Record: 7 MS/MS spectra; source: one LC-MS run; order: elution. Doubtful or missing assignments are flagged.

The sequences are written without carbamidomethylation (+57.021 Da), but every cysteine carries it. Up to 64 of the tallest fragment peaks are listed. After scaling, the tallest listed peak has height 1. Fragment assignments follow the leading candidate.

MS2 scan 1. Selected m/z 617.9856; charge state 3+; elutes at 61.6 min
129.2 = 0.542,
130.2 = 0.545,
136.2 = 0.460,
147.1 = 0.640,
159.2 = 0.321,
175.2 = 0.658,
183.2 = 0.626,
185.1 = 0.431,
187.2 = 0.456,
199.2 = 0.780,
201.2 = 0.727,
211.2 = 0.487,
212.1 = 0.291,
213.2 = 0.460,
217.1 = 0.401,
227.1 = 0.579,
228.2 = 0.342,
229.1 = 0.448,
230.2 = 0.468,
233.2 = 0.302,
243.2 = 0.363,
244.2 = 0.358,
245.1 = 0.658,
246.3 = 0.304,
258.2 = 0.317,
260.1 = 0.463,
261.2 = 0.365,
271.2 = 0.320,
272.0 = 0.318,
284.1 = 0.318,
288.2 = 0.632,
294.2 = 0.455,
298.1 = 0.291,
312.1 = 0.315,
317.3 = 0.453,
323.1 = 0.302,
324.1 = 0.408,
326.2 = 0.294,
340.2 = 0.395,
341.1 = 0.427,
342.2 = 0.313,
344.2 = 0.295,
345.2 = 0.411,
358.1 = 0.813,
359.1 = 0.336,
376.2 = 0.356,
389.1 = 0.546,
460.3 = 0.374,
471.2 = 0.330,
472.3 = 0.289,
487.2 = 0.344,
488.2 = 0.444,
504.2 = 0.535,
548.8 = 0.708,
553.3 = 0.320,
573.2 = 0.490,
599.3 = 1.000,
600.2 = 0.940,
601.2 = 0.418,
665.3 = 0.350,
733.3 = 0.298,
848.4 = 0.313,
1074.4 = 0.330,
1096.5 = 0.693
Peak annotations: no ion series assigned
Leading candidate: unidentified

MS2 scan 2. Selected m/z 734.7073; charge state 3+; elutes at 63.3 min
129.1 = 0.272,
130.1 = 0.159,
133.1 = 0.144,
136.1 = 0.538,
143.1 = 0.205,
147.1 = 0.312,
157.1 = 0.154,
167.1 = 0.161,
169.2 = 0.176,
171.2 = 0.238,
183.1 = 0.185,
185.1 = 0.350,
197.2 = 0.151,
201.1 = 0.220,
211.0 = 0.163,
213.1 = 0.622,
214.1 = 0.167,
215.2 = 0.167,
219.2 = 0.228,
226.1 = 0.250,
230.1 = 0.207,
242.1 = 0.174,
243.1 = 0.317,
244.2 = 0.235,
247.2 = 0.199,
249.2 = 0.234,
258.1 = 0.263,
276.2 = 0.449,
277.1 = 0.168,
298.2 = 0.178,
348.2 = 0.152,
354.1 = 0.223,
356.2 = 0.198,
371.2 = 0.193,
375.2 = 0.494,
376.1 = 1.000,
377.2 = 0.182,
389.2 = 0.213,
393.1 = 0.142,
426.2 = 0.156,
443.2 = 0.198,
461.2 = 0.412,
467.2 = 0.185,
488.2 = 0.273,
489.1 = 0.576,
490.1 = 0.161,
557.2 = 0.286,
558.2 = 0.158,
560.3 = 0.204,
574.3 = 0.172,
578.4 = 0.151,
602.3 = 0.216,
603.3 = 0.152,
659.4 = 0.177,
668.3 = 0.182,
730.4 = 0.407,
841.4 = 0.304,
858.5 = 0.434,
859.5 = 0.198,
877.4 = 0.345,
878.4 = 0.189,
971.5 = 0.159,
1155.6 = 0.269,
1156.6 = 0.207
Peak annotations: 136.1 immonium Y, 375.2 y3+, 276.2 y2+, 858.5 y7+, 730.4 y6+, 147.1 y1+, 841.4 y7-NH3+, 488.2 y4+, 129.1 y1-H2O+, 1155.6 y10+, 258.1 y2-H2O+, 171.2 b2+, 1156.6 y10+ M+1, 143.1 a2+, 859.5 y7+ M+1, 659.4 b6+, 971.5 y8+, 578.4 y10++
Leading candidate: VAPDYILCDPSIQNQIVEK
Match confidence: very high
Alternatives: n/a
Intensity explained: 33%
Bonds covered: 10 of 18
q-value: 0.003

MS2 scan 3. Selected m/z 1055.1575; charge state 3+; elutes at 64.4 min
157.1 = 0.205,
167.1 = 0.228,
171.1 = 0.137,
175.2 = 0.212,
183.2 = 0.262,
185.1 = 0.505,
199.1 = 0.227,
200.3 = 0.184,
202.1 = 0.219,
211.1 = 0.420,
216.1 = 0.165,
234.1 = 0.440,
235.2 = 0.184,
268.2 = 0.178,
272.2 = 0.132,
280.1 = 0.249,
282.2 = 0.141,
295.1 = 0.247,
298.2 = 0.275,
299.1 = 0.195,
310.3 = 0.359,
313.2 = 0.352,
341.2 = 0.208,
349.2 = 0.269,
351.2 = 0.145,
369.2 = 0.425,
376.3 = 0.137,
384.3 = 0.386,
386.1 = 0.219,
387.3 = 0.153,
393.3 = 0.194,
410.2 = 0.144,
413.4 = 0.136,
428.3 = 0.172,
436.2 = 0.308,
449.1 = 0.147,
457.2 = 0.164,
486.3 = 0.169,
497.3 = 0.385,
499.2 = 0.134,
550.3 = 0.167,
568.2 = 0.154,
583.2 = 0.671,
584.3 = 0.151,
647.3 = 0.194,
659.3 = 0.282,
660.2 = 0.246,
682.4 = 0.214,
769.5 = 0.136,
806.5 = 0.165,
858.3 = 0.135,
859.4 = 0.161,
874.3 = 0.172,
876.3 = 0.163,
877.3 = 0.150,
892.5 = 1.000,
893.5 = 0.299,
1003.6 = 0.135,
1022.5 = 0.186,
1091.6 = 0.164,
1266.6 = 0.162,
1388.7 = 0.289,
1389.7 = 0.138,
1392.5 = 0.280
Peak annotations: 892.5 y8+, 583.2 y5+, 234.1 y2+, 369.2 b4-H2O+, 436.2 y4+, 893.5 y8+ M+1, 1388.7 y13+, 1392.5 b13+, 349.2 y3+, 199.1 b2+, 682.4 y6+, 175.2 y3++, 647.3 b6+, 216.1 y2-H2O+, 1091.6 y10+, 876.3 b8+, 859.4 b8-NH3+, 584.3 y5+ M+1, 1389.7 y13+ M+1, 171.1 a2+, 858.3 b8-H2O+
Leading candidate: TPSTMENDSSNLDPSQAPSLAQPLVFSN(deam)SK
Match confidence: high
Alternatives: n/a
Intensity explained: 40%
Bonds covered: 12 of 29
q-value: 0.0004

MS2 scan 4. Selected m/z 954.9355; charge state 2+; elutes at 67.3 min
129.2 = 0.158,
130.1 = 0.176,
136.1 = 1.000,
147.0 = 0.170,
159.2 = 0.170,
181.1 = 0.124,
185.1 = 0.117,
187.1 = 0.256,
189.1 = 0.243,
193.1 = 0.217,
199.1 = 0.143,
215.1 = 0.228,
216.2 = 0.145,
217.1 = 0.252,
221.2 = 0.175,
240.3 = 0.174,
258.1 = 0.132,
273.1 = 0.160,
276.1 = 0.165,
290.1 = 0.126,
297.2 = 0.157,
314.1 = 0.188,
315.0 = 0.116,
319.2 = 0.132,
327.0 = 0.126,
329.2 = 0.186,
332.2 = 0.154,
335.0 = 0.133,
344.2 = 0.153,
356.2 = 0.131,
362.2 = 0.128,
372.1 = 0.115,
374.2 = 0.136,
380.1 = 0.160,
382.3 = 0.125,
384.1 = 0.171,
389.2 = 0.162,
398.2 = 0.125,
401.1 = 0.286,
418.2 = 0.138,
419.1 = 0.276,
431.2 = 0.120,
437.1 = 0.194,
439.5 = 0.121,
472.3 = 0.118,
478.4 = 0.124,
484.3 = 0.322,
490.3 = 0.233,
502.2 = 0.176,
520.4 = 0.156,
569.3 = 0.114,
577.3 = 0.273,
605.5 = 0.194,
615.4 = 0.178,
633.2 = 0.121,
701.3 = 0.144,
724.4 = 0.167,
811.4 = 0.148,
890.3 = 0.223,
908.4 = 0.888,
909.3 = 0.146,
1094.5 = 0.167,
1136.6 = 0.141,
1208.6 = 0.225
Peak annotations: 136.1 immonium Y, 908.4 y8+, 419.1 b4-H2O+, 577.3 y5+, 217.1 b2+, 189.1 a2+, 490.3 y4+, 437.1 b4+, 130.1 y1-NH3+, 147.0 y1+, 159.2 immonium W, 724.4 y6+, 1094.5 y9+, 276.1 y2+, 389.2 y3+, 380.1 b3+, 811.4 y7+, 909.3 y8+ M+1, 258.1 y2-H2O+, 472.3 y4-H2O+, 372.1 y3-NH3+
Leading candidate: SEYGYQSWPSFSTLEK
Match confidence: very high
Alternatives: n/a
Intensity explained: 43%
Bonds covered: 12 of 15
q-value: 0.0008

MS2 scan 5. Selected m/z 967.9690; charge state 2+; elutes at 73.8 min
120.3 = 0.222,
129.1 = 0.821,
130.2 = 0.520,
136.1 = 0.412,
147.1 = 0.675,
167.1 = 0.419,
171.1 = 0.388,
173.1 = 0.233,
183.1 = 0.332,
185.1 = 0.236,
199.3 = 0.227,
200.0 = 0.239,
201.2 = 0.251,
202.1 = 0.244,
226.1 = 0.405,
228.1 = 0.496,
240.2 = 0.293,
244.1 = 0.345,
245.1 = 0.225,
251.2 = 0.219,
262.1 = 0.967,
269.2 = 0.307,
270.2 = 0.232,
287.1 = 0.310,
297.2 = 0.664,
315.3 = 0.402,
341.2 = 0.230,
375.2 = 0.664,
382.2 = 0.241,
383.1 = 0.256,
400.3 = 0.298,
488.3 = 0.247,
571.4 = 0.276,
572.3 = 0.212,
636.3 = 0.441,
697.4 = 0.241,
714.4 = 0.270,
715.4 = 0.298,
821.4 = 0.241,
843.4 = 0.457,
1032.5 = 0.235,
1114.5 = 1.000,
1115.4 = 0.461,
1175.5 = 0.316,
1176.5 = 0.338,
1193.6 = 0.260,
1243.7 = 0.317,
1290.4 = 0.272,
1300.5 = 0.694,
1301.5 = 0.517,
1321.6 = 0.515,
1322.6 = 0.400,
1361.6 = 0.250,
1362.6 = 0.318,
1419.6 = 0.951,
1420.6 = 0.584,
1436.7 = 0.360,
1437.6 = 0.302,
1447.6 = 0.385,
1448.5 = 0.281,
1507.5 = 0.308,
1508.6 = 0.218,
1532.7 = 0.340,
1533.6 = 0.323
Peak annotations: 1114.5 b11+, 262.1 y2+, 129.1 y1-H2O+, 1300.5 b13+, 147.1 y1+, 297.2 b4-H2O+, 375.2 y3+, 1301.5 b13+ M+1, 1321.6 y11+, 228.1 b3+, 1115.4 b11+ M+1, 136.1 immonium Y, 315.3 b4+, 1322.6 y11+ M+1, 171.1 b2+, 1447.6 b14+, 1436.7 y12+, 1243.7 b12+, 1507.5 y13+, 1437.6 y12+ M+1, 400.3 a5+, 1448.5 b14+ M+1, 488.3 y4+, 821.4 y7+, 200.0 a3+, 1508.6 y13+ M+1
Leading candidate: LGGSLADSYLDEGFLLDK plus a sodium ion in place of a proton (+21.982 Da), site not determined
Match confidence: high
Alternatives: n/a

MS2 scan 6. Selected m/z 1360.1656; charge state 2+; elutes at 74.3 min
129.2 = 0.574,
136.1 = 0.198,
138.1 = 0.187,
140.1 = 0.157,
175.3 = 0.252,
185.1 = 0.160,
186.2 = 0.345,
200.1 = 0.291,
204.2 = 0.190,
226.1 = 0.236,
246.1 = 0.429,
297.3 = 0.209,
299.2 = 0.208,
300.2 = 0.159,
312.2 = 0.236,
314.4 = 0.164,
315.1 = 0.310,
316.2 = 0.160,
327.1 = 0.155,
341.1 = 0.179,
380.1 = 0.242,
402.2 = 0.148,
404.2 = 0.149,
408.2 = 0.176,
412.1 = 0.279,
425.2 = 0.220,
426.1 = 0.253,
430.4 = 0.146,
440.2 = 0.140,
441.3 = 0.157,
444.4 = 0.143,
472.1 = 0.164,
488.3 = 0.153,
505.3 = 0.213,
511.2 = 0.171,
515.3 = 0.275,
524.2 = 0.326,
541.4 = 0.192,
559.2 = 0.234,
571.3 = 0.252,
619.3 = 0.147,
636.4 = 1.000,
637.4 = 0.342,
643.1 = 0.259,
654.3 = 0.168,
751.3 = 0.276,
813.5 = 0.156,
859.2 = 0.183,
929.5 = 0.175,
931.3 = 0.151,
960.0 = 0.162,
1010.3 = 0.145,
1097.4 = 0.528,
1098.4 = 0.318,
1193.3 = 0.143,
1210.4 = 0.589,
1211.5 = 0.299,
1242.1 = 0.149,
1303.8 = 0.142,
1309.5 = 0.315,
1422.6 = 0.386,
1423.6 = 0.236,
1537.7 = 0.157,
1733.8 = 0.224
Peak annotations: 636.4 y5+, 1210.4 y10+, 1097.4 y9+, 246.1 y2+, 1422.6 y12+, 637.4 y5+ M+1, 1098.4 y9+ M+1, 1309.5 y11+, 1211.5 y10+ M+1, 412.1 b5-H2O+, 751.3 y6+, 515.3 a6+, 175.3 y1+, 1423.6 y12+ M+1, 1733.8 y15+, 505.3 y4-NH3+, 299.2 b3-NH3+, 654.3 b7-H2O+, 960.0 y17++, 1537.7 y13+, 402.2 a5+, 619.3 y5-NH3+, 430.4 b5+, 1010.3 y8+, 1303.8 y24++
Leading candidate: ISN(deam)GGLEEGKPVDLVLSCVDNFEAR
Match confidence: moderate
Alternatives: n/a

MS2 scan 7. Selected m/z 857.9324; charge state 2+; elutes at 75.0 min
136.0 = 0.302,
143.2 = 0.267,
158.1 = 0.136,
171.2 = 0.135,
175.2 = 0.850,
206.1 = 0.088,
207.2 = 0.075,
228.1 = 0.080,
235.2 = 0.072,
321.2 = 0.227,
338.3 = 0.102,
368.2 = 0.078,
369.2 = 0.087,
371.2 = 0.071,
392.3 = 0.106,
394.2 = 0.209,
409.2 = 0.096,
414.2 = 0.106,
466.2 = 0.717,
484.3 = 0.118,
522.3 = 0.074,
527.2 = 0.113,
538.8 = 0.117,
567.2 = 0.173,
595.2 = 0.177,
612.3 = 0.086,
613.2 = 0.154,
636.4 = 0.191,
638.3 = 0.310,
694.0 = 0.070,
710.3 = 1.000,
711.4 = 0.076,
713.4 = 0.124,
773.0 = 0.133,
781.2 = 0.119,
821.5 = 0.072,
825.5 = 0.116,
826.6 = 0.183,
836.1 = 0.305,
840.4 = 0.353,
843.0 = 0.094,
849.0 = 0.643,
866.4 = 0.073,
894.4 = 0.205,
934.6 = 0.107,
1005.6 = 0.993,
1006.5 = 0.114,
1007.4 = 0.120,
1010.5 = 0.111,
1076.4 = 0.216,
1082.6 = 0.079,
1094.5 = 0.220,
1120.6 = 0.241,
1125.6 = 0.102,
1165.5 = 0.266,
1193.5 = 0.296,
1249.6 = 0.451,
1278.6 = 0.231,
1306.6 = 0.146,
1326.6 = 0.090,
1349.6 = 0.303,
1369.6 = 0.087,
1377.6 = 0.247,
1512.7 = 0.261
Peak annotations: 710.3 b7+, 1005.6 y9+, 175.2 y1+, 466.2 b5+, 849.0 prec-H2O++, 1249.6 y11+, 136.0 immonium Y, 1193.5 b12+, 143.2 a2+, 1165.5 a12+, 1512.7 a15+, 1377.6 b14+, 1120.6 y10+, 321.2 y2-NH3+, 1094.5 b11+, 1076.4 b11-H2O+, 894.4 b9+, 595.2 b6+, 567.2 a6+, 1306.6 b13+, 158.1 y1-NH3+, 171.2 b2+, 773.0 y14++, 1007.4 b10+, 781.2 b8+, 1006.5 y9+ M+1, 934.6 y8+, 392.3 y3-NH3+, 338.3 y2+, 409.2 y3+, 1369.6 y12-NH3+, 228.1 b3+, 711.4 b7+ M+1, 522.3 y4+, 866.4 a9+, 821.5 y7+, 694.0 y12++
Leading candidate: GLGTDEDAIISVLAYR plus a sodium ion in place of a proton (+21.982 Da), site not determined
Match confidence: high
Alternatives: n/a

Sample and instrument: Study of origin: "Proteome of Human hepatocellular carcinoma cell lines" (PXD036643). Material from Homo sapiens was analysed. Experimental condition: run type: fraction series; strain: HCCLM3; material: cultured cells; health: hepatocellular carcinoma; medium: DMEM with 10% fetal bovine serum; extract: whole-cell lysate tryptic peptides, high-pH reversed-phase fractionated; fraction: 4. The protease here was trypsin. Instrument: Q Exactive HF (fragmentation by HCD). Expect fragment mass errors of up to 0.5 m/z.